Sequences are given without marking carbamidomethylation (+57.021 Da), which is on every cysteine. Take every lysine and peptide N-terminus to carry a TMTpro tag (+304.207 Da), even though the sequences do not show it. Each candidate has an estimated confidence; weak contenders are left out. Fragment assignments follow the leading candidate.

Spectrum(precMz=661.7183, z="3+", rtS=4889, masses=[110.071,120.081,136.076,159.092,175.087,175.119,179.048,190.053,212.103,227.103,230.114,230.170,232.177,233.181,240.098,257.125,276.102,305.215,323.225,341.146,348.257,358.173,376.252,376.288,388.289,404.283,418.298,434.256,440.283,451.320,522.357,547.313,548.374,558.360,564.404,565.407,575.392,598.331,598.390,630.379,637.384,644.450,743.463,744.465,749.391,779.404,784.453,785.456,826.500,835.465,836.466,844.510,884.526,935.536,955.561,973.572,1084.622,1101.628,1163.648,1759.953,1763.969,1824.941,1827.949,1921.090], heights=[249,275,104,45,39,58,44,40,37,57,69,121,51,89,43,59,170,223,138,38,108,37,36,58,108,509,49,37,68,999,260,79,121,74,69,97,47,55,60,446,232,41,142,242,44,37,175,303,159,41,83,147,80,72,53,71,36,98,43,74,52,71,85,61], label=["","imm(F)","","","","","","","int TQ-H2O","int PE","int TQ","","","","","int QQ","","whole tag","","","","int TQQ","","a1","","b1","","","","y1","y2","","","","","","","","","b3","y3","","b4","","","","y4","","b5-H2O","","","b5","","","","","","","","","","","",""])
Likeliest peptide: VPELTQQVFDAK [very high, 99%]
PTMs: only the fixed ones
Formula: C78[13C]14H149N17[15N]4O26
Matched intensity: 50%
Backbone bonds with an ion: 8 of 11
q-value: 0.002
Protein match: Tubulin beta-5 chain (Tubb5, P69897)
Cleavage: one end was not made by the enzyme
Order taken from the database: P2-E3, Q6-V8

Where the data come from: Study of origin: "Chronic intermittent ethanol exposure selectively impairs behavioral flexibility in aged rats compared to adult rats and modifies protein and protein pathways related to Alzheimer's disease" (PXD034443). Sample organism: Rattus norvegicus. Experimental condition: material: hippocampus; time: aged (70 weeks old at start); tmt mix: ethanol gavage and water gavage rats; fraction: 6. The sample was digested using trypsin. Measurements were performed with Q Exactive HF as the instrument.